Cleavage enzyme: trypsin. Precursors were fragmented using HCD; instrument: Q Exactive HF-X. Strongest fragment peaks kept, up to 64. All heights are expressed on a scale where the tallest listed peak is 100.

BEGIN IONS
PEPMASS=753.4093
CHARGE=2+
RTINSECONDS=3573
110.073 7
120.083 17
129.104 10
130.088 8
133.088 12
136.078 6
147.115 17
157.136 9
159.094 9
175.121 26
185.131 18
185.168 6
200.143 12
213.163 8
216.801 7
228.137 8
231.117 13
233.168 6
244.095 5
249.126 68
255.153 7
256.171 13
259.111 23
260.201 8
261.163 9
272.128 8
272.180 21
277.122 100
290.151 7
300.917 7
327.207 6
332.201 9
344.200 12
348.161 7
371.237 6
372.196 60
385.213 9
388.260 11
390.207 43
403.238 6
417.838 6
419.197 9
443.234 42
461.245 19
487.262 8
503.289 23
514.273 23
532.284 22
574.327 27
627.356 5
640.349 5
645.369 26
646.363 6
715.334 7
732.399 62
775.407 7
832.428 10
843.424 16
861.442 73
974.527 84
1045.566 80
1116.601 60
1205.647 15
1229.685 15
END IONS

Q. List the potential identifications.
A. EFLAALESAADQIK
Match probability: 0.99
Other candidates: none found

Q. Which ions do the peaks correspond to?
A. 277.122 is b2 | 974.527 is y9 | 1045.566 is y10 | 861.442 is b8 | 249.126 is a2 | 732.399 is y7 | 372.196 is b3-H2O | 1116.601 is y11 | 390.207 is b3 | 443.234 is b4-H2O | 574.327 is y5 | 645.369 is b6 | 514.273 is b5-H2O | 259.111 is b2-H2O | 503.289 is y4 | 532.284 is b5 | 461.245 is b4 | 185.131 is internal LA | 120.083 is Imm-F | 147.115 is y1 | 1229.685 is y12 | 256.171 is internal LAA | 388.260 is y3 | 129.104 is y1-H2O | 385.213 is internal AALE | 261.163 is internal FL | 332.201 is internal FLA | 157.136 is internal LA-CO | 130.088 is y1-NH3 | 260.201 is y2 | 233.168 is internal FL-CO | 403.238 is internal FLAA | 371.237 is y3-NH3 | 244.095 is internal DQ | 627.356 is b6-H2O

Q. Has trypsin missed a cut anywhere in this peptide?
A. The peptide contains none.